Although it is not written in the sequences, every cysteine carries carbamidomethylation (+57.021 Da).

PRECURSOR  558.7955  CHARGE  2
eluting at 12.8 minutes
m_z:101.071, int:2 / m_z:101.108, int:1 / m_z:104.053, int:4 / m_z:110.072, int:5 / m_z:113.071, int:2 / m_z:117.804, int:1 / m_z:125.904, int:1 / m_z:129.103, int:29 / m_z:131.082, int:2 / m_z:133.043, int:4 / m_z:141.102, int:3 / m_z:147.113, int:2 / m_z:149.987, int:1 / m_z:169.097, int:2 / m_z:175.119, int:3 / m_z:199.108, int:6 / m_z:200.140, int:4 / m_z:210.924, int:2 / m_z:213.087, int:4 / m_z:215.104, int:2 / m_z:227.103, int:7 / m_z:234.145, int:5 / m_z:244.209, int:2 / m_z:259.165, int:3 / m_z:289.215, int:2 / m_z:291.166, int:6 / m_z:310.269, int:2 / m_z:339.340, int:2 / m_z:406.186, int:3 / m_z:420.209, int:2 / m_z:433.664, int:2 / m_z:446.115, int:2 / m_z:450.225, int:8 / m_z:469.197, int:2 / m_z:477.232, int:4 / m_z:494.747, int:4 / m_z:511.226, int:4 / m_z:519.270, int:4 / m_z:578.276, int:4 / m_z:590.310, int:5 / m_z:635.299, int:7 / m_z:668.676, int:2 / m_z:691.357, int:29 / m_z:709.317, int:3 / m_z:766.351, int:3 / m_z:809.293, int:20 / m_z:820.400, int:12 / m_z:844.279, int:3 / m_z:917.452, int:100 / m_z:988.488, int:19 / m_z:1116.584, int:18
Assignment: KAPETALCAR
Reliability: 99%
Formula: C46H81N15O15S
Precursor error: +0.6 ppm
Backbone bonds with an ion: 8 of 9
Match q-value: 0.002
Protein's organism: Apis mellifera
Assignments: 917.45 [y8], 691.36 [y6], 988.49 [y9], 1116.58 [prec], 820.40 [y7], 450.23 [y8-H2O^2], 227.10 [internal PE], 199.11 [internal PE-CO], 590.31 [y5], 200.14 [b2], 519.27 [y4], 494.75 [y9^2], 133.04 [immonium C(cam)], 141.10 [internal AP-CO], 406.19 [y3], 175.12 [y1], 169.10 [internal AP], 101.11 [a1]

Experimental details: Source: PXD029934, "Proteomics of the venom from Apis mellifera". organism=Apis mellifera. The proteins were cleaved with trypsin. The data come from Q Exactive HF-X.